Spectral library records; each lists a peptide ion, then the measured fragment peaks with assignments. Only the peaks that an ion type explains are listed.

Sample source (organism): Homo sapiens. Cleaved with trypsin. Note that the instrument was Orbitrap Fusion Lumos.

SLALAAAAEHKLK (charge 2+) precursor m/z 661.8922
110.071 4 immonium H
129.102 13 y1-H2O
130.085 5 y1-NH3
147.113 11 y1
157.133 11 internal LA-CO
173.128 48 a2
185.128 12 internal LA
201.123 56 b2
256.166 10 internal ALA
260.196 7 y2
266.161 8 internal HK
272.160 100 b3
327.203 5 internal ALAA
357.250 7 a4
367.235 7 b4-H2O
385.243 15 b4
388.291 7 y3
428.286 6 a5
438.270 10 b5-H2O
456.281 15 b5
466.240 5 internal AEHK
469.772 12 y9²⁺
509.305 7 b6-H2O
525.350 17 y4
561.834 17 y11²⁺
598.355 4 b7
654.390 11 y5
725.429 25 y6
796.466 43 y7
849.489 4 y8-H2O
867.502 65 y8
920.532 4 y9-H2O
938.540 82 y9
1051.623 23 y10
1063.595 7 b11
1122.662 22 y11
Confidence: near certain, 99%

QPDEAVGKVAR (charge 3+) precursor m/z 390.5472
175.118 96 y1
208.107 18 b2-H2O
209.091 51 b2-NH3
228.132 33 internal AVG
246.155 39 y2
265.674 29 y5²⁺
315.209 27 y6²⁺
316.113 23 internal DEA
345.224 100 y3
350.727 24 y7²⁺
384.543 55 parent-H2O³⁺
406.241 37 y8-H2O²⁺
452.176 44 b4-H2O
472.759 22 y9²⁺
523.214 81 b5-H2O
629.406 20 y6
679.302 21 b7-H2O
700.445 21 y7
Confidence: near certain, 99%